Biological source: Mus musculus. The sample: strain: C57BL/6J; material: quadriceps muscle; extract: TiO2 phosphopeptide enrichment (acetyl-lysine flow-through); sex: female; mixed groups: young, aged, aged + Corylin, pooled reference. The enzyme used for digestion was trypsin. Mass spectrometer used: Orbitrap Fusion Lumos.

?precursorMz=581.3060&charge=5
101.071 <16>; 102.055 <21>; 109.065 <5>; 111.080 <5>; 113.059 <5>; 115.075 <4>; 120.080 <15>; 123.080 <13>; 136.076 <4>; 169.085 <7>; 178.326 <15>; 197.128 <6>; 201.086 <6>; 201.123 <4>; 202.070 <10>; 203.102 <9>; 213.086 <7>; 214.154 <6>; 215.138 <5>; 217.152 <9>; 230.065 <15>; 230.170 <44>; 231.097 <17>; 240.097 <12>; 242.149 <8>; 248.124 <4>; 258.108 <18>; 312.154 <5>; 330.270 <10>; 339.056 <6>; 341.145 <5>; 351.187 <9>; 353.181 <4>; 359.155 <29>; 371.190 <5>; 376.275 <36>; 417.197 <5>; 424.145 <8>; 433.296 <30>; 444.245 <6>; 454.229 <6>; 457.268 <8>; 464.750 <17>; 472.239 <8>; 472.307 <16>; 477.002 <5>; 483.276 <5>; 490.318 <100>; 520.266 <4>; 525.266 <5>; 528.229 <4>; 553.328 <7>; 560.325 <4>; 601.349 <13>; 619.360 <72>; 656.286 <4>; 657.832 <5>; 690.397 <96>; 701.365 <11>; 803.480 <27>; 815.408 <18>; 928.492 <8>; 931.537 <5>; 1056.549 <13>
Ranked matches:
- [TMT6plex]-ENK[Succinyl]NLQQEISDLTEQIAEGGK[TMT6plex], 0.90
Modified residues: a TMT 6/10/11-plex tag on the N-terminus, succinylation on K3 and a TMT 6/10/11-plex tag on K21 | Formula: C117[13C]8H206N30[15N]2O46 | Error: -1.3 ppm | Bond coverage: 11 of 20 | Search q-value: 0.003
Assigned peaks: 101.071 immonium Q, 102.055 immonium E, 197.128 int LT-H2O, 201.086 int AE, 201.123 int IS, 203.102 int TE-CO, 213.086 int TE-H2O, 214.154 int LQ-CO, 215.138 int LT, 217.152 y2++, 230.170 cleaved tag, 231.097 int TE, 240.097 int QE-H2O, 242.149 int LQ, 258.108 int QE, 341.145 int TEQ-H2O, 351.187 b3++, 353.181 int QEI-H2O, 359.155 int TEQ, 371.190 int QEI, 376.275 y1, 417.197 int SDLT, 433.296 y2, 457.268 y7-H2O++, 464.750 b5++, 472.239 int LTEQ, 472.307 y3-H2O, 490.318 y3, 520.266 b6-NH3++, 601.349 y4-H2O, 619.360 y4, 690.397 y5, 701.365 b3, 803.480 y6, 815.408 b4, 928.492 b5, 931.537 y7, 1056.549 b6